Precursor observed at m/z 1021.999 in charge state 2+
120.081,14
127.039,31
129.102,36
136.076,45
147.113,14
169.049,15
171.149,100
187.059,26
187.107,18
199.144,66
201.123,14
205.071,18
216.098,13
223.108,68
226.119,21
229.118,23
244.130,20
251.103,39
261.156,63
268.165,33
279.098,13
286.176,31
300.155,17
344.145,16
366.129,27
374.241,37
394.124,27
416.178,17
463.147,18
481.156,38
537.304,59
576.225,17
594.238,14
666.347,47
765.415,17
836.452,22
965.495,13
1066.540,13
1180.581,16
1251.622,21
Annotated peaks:
147.113: y(1)
261.156: y(2)
374.241: y(3)
537.304: y(4)
666.347: y(5)
765.415: y(6)
836.452: y(7)
965.495: y(8)
1066.540: y(9)
1180.581: y(10)
1251.622: y(11)
199.144: b(2)
286.176: b(3)
129.102: y(1)-H2O
244.130: y(2)-NH3
268.165: b(3)-H2O
171.149: a(2)
187.107: VS internal
201.123: DL-CO internal
216.098: NT internal
223.108: SY-CO internal
229.118: DL internal
251.103: SY internal
279.098: YD internal
300.155: DLA internal
344.145: DDL internal
366.129: SYD internal
394.124: YDD internal
416.178: ANTE internal
481.156: SYDD internal
136.076: Y immonium
Likeliest peptide: VVSYDDLANTEAVEYLNK
Match probability: 99%
Cleavages seen: 13 of 17 | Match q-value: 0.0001 | Protein match: UTP--glucose-1-phosphate uridylyltransferase (AA0117_g7352, A0A177DF97) | Residues: 106-123 | Order not shown by the fragments: Y4-L7

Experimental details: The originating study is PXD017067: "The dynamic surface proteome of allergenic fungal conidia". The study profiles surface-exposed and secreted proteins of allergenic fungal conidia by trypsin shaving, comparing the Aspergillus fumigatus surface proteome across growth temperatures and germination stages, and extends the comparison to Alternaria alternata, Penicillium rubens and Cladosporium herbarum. The sample: organism: Alternaria alternata; material: resting conidia. The sample was digested using trypsin. The spectra were recorded on Q Exactive.